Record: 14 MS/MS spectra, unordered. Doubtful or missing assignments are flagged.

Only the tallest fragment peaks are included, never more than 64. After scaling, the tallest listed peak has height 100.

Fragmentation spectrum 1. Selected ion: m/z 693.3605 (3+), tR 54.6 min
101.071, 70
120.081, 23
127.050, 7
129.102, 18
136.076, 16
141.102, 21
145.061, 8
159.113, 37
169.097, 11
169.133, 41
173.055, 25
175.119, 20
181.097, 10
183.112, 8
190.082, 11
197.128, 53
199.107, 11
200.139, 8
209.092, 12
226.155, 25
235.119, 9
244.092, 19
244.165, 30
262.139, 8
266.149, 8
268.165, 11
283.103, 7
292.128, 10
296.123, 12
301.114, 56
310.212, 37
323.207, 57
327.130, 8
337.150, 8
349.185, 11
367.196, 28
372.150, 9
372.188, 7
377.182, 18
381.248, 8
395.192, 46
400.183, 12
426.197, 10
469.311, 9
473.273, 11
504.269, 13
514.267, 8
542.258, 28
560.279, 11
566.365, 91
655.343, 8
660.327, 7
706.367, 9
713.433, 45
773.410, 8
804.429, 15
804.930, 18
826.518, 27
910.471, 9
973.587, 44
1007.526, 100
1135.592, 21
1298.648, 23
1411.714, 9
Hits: {"GDQVAPVLYQPHLEALD[Carbamidomethyl]R": "about even, 50%", "GDQVAPVLYQPHLE[Carbamidomethyl]ALDR": "less likely, 25%"}
Neutral mass: 2077.060 Da
Peak identities, taking the likeliest candidate: immonium Q at 101.071 | immonium Y at 136.076 | a2 at 145.061 | b2 at 173.055 | y1 at 175.119 | y4(2+) at 266.149 | VAP internal at 268.165 | b3-18 at 283.103 | b3 at 301.114 | PVL internal at 310.212 | a4 at 372.188 | APVL internal at 381.248 | b4 at 400.183 | PVLY internal at 473.273 | y8(2+) at 504.269 | y4-17 at 514.267 | y5 at 660.327 | y11(2+) at 706.367 | y6 at 773.410 | y13(2+) at 804.429 | y13(2+)+i at 804.930 | y7 at 910.471 | y8 at 1007.526 | y9 at 1135.592 | y10 at 1298.648 | y11 at 1411.714

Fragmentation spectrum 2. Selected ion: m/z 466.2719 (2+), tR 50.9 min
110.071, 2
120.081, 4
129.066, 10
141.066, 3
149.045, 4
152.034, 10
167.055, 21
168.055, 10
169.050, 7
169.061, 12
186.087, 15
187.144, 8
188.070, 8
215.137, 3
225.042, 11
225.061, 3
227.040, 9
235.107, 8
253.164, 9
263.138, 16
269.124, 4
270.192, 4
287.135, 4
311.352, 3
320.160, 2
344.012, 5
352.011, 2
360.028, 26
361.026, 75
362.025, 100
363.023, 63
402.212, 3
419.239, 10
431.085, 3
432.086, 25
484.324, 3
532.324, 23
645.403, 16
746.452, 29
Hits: {"GQTLLRPF": "almost certain, 99%"}
Precursor mass error: +0.6 ppm; Cleavages seen: 5 of 7; Protein's organism: Homo sapiens; Neutral mass: 930.529 Da; Residues whose order the peaks leave open: G1-Q2, P7-F8
Peak identities: immonium F at 120.081 | b2-17 at 169.061 | b2 at 186.087 | y2 at 263.138 | b3-18 at 269.124 | b3 at 287.135 | y3-17 at 402.212 | y3 at 419.239 | TLLR internal at 484.324 | y4 at 532.324 | y5 at 645.403 | y6 at 746.452

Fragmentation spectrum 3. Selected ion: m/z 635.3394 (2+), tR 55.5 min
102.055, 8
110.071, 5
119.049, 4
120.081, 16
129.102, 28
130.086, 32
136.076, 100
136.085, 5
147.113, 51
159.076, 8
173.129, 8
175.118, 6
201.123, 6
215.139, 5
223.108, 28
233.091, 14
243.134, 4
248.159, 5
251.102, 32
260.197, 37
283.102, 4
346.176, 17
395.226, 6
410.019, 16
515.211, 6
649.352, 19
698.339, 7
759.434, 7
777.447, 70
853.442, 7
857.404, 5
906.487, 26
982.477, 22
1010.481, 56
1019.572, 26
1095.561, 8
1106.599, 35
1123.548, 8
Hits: {"YSLEPVAVELK with a sodium ion in place of a proton (+21.982 Da) (unlocalised)": "highly likely, 90%"}
Protein's organism: Homo sapiens; Neutral mass: 1268.664 Da
Peak identities: immonium E at 102.055 | y1-18 at 129.102 | y1-17 at 130.086 | immonium Y at 136.076 | y1 at 147.113 | SL-28 internal at 173.129 | SL internal at 201.123 | LE-28 internal at 215.139 | a2 at 223.108 | b2-18 at 233.091 | LE internal at 243.134 | b2 at 251.102 | y2 at 260.197 | b3-18 at 346.176 | y7-18 at 759.434 | y7 at 777.447 | y8 at 906.487 | b9 at 1010.481 | y9 at 1019.572 | y10 at 1106.599

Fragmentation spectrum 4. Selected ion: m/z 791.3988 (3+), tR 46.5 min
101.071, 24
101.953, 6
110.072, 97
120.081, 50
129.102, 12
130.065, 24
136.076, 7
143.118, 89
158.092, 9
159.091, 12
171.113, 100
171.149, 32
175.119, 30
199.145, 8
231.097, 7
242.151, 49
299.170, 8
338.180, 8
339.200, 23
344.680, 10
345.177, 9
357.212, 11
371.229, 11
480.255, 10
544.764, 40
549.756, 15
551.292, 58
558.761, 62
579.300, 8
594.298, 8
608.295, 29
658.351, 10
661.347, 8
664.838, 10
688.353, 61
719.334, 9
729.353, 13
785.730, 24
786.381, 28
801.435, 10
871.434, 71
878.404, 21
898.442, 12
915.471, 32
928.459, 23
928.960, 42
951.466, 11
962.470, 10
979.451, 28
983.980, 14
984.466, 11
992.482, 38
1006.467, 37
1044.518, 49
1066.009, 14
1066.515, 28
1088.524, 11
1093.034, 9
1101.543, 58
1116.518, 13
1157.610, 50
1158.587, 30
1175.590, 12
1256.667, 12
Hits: no reliable match
Neutral mass: 2371.175 Da

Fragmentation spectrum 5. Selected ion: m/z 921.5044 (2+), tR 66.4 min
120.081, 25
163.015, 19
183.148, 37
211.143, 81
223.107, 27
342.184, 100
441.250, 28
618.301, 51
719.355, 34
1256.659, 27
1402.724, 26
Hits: {"PLMVLGSQALLTPTSADK": "highly likely, 90%"}
Precursor mass error: -1.4 ppm; Cleavages seen: 5 of 17; Protein's organism: Homo sapiens; Neutral mass: 1840.994 Da; Residues whose order the peaks leave open: P1-L2, L5-L11, P13-K18
Peak identities: a2 at 183.148 | b2 at 211.143 | b3 at 342.184 | b4 at 441.250 | y6 at 618.301 | y7 at 719.355

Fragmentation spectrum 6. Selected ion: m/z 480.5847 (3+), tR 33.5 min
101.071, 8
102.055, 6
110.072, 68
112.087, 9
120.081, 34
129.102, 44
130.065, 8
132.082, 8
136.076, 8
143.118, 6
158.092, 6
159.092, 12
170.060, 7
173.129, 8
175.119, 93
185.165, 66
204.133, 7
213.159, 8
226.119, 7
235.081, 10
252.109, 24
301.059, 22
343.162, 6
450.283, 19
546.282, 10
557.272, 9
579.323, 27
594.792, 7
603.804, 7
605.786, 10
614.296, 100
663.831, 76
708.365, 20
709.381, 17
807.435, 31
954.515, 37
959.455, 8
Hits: no reliable match
Neutral mass: 1438.732 Da

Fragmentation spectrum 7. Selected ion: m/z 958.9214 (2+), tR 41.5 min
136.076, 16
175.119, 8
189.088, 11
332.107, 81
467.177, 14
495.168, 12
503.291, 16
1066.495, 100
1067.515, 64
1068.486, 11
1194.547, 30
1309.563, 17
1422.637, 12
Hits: {"TDDYLDQPC[Carbamidomethyl]YE[Methyl]TINR": "highly likely, 85%"}
Precursor mass error: +1.3 ppm; Cleavages seen: 7 of 14; Protein's organism: Homo sapiens; Neutral mass: 1915.828 Da; Residues whose order the peaks leave open: T1-D3, P8-E11, T12-N14
Peak identities: immonium Y at 136.076 | y1 at 175.119 | a2 at 189.088 | b3 at 332.107 | a4 at 467.177 | b4 at 495.168 | y4 at 503.291 | y8 at 1066.495 | y9 at 1194.547 | y10 at 1309.563

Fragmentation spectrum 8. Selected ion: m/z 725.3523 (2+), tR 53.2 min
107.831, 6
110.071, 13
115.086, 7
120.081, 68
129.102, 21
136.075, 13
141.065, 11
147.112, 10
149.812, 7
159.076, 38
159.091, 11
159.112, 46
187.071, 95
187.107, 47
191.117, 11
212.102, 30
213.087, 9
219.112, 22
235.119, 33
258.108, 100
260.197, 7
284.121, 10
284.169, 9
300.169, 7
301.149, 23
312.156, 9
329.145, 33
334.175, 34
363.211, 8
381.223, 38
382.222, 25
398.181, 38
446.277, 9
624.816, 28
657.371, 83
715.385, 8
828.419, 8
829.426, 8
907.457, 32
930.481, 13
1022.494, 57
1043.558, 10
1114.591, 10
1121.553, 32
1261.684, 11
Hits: {"GEAAVDSYPNWLK": "almost certain, 99%"}
Precursor mass error: -2.4 ppm; Cleavages seen: 8 of 12; Protein's organism: Homo sapiens; Neutral mass: 1448.690 Da; Residues whose order the peaks leave open: G1-E2, D6-Y8, P9-N10
Peak identities: y1-18 at 129.102 | immonium Y at 136.075 | y1 at 147.112 | a2 at 159.076 | immonium W at 159.091 | b2 at 187.071 | PN internal at 212.102 | b3 at 258.108 | y2 at 260.197 | WL internal at 300.169 | a4 at 301.149 | b4 at 329.145 | PNW internal at 398.181 | y3 at 446.277 | y5 at 657.371 | y8 at 1022.494 | y9 at 1121.553

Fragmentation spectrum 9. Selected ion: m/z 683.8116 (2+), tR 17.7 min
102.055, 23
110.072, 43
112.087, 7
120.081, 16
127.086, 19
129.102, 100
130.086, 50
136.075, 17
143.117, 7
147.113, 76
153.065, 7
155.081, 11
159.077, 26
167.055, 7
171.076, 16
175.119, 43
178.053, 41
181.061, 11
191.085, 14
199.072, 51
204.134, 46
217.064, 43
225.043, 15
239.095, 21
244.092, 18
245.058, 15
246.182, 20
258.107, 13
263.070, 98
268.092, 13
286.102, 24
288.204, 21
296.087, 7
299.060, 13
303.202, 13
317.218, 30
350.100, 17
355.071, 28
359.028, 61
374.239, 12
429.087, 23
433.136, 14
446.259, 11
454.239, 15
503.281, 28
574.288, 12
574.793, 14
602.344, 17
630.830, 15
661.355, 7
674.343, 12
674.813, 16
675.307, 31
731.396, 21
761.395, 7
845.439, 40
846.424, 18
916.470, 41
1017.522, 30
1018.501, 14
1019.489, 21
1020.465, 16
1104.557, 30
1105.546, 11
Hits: {"M[Oxidation]DSTANEVE[Carbamidomethyl]AVK": "more likely than not, 65%"}
Neutral mass: 1365.609 Da
Peak identities: immonium E at 102.055 | y1-18 at 129.102 | y1-17 at 130.086 | y1 at 147.113 | b2-64 at 199.072 | b2-18 at 245.058 | y2 at 246.182 | b2 at 263.070 | b3-64 at 286.102 | y3 at 317.218 | b3 at 350.100 | b4-18 at 433.136 | y4 at 503.281 | y5 at 602.344 | parent-18(2+) at 674.813 | parent-17(2+) at 675.307 | y6 at 731.396 | y7 at 845.439 | y8 at 916.470 | y9 at 1017.522 | y10 at 1104.557

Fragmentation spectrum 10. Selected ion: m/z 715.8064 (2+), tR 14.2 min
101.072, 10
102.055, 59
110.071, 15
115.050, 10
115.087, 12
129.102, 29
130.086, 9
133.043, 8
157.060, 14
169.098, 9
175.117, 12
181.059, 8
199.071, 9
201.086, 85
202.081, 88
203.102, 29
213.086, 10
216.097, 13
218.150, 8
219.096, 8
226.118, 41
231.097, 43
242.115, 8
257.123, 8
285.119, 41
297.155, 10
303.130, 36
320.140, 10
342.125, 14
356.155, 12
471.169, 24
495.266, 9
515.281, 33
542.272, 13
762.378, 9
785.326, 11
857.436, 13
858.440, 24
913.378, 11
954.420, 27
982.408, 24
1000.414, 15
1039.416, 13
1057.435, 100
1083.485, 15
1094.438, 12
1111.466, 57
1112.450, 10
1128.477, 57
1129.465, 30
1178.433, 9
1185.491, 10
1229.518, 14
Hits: {"SNTAGSQSQVETEA and a sodium ion in place of a proton (+21.982 Da), position not fixed by the fragments": "highly likely, 90%"}
Protein's organism: Homo sapiens; Neutral mass: 1429.598 Da
Peak identities: immonium Q at 101.072 | immonium E at 102.055 | y2-18 at 201.086 | b2 at 202.081 | TE-28 internal at 203.102 | TE-18 internal at 213.086 | NT internal at 216.097 | y2 at 219.096 | TE internal at 231.097 | b3-18 at 285.119 | b3 at 303.130 | y3 at 320.140 | b4-18 at 356.155 | y4 at 471.169 | y7 at 785.326 | y8 at 913.378 | y9-18 at 982.408 | y9 at 1000.414 | y10-18 at 1039.416 | y10 at 1057.435 | b11-17 at 1094.438 | b11 at 1111.466 | y11 at 1128.477 | y12 at 1229.518

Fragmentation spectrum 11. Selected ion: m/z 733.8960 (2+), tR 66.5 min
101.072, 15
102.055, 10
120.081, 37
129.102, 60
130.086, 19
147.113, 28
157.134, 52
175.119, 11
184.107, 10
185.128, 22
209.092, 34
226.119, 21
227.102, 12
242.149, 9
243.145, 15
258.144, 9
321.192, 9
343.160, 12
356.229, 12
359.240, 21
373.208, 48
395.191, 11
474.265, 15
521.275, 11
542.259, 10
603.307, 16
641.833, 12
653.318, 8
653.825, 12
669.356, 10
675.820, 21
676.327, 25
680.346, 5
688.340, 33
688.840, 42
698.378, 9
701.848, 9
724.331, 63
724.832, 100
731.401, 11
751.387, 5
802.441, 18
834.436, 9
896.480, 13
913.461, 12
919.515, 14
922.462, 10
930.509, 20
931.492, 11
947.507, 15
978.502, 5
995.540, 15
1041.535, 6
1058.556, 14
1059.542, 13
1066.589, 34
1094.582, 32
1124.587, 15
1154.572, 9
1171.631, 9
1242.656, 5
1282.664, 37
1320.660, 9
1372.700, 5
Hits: no peptide assigned
Neutral mass: 1465.777 Da

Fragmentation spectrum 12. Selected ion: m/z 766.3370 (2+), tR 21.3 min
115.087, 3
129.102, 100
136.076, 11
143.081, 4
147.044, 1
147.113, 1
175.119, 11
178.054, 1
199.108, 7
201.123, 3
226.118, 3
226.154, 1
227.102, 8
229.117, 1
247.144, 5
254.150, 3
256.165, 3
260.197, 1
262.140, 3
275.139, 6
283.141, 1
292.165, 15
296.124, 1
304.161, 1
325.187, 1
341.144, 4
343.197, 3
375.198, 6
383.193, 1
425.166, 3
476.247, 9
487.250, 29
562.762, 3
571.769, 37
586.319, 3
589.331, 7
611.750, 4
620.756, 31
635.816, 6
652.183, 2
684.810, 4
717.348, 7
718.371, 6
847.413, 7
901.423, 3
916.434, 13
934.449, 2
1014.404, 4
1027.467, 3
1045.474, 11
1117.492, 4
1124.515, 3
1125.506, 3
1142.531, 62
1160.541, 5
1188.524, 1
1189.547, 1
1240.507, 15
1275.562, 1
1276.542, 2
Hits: {"YKPES[Phospho]EELTAER": "almost certain, 98%"}
Precursor mass error: -0.6 ppm; Cleavages seen: 10 of 11; Protein's organism: Homo sapiens; Neutral mass: 1530.659 Da; Residues whose order the peaks leave open: P3-E4
Peak identities: immonium Y at 136.076 | y1 at 175.119 | PE-28 internal at 199.108 | KP internal at 226.154 | PE internal at 227.102 | b2-17 at 275.139 | b2 at 292.165 | y2 at 304.161 | y3 at 375.198 | y4 at 476.247 | y10-98(2+) at 571.769 | y5 at 589.331 | y10-18(2+) at 611.750 | y10(2+) at 620.756 | y11-98(2+) at 635.816 | PES[Phospho]EE internal at 652.183 | y11(2+) at 684.810 | parent-98(2+) at 717.348 | y6 at 718.371 | y7 at 847.413 | y8-98 at 916.434 | y8 at 1014.404 | y9-98 at 1045.474 | y10-98 at 1142.531 | y10 at 1240.507

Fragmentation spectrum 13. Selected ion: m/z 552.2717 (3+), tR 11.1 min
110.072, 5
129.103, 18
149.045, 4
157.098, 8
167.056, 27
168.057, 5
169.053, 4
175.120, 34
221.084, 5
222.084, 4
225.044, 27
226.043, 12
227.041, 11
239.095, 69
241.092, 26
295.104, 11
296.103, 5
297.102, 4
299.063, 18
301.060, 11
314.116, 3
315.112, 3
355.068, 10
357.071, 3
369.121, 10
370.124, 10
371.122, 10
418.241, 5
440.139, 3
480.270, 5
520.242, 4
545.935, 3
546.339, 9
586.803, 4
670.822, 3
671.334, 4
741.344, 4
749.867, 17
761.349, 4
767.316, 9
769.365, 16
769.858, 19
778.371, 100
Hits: {"VGGTSDVEVNEKKDR and a sodium ion in place of a proton (+21.982 Da), position not fixed by the fragments": "highly likely, 90%"}
Protein's organism: Homo sapiens; Neutral mass: 1653.793 Da
Peak identities: a2 at 129.103 | b2 at 157.098 | y1 at 175.120 | y3 at 418.241 | y4 at 546.339 | y11(2+) at 670.822 | y13-17(2+) at 741.344 | y13(2+) at 749.867 | b8 at 767.316 | y14-18(2+) at 769.365 | y14-17(2+) at 769.858 | y14(2+) at 778.371

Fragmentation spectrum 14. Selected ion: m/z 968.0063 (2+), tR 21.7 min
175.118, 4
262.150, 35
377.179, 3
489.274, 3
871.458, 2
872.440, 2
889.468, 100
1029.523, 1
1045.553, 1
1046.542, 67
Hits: unidentified
Neutral mass: 1933.998 Da

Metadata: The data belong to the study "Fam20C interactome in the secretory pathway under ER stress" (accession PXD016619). The biological material was derived from Homo sapiens. Anti-FLAG immunoprecipitation from HepG2 lysates, SDS-PAGE, in-gel trypsin digestion; nano-LC on C18 column, Q Exactive, data-dependent top-20 HCD, positive mode. The sample: strain: HepG2; material: cells; genotype: FLAG-tagged Fam20C overexpression; extract: anti-FLAG immunoprecipitation, in-gel digest. Proteins were digested with trypsin. The mass spectrometer used was Q Exactive, with HCD as the fragmentation method.